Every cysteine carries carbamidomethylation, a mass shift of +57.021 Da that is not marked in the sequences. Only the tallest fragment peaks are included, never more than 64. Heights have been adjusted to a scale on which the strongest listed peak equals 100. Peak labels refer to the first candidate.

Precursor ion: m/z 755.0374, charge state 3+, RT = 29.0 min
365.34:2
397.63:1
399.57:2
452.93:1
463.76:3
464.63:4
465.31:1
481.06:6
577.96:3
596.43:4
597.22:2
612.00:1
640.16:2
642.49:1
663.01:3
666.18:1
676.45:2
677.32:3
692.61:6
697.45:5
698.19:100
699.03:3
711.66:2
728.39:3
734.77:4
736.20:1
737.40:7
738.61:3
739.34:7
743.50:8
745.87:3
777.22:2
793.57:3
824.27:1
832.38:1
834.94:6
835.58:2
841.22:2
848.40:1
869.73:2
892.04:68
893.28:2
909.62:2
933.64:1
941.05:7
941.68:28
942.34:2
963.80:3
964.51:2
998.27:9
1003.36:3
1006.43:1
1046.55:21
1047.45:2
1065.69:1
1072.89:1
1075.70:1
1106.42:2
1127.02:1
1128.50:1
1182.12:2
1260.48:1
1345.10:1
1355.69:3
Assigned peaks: 793.57 y(6), 596.43 y(10)²⁺, 834.94 y(14)²⁺, 892.04 y(15)²⁺ +N, 941.68 y(16)²⁺ +V, 998.27 y(17)²⁺ +L, 1046.55 y(18)²⁺ +P, 698.19 y(18)³⁺, 1355.69 b(13)
Peptide matches: {"GNPLVNAM(ox)CVGLIDQKDM(ox)QK": "90%"}
Formula: C93H159N27O32S3 | Precursor error: +4.3 ppm | Backbone bonds with an ion: 8 of 19 | Organism: Trichococcus patagoniensis | Residues whose order the peaks leave open: G1-N2, A7-V10, G11-I13, Q15-K20

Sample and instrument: Origin (species): Trichococcus patagoniensis. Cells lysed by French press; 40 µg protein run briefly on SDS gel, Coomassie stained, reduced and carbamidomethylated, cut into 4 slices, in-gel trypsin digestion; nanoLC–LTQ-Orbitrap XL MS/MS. Conditions of this sample: strain: DSM 18806T; material: cells; treatment: growth at 30 °C; extract: French press lysate, in-gel tryptic digest; fraction: gel slice a. The peptides result from digestion with trypsin. Fragment ions were generated by CID. Fragments were measured at unit resolution, so match them within 0.5 m/z.